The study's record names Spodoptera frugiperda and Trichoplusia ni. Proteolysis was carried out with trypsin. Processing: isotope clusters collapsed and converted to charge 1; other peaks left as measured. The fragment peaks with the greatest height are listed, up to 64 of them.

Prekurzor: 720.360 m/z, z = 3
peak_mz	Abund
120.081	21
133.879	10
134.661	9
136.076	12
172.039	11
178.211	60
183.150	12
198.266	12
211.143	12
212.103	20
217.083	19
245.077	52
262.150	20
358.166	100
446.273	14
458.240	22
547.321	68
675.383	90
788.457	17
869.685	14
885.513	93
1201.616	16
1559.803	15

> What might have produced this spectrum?
DEIMLNELSNDPIQTAISR [99%]

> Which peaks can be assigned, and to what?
{"262.150": "y2", "446.273": "y4", "547.321": "y5", "675.383": "y6", "788.457": "y7", "885.513": "y8", "1201.616": "y11", "245.077": "b2", "358.166": "b3", "217.083": "a2", "183.150": "int(PI-CO)", "211.143": "int(PI)"}

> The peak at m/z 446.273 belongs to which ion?
Assignment for m/z 446.273: y4, i.e. the last 4 residues (AISR), charge 1+.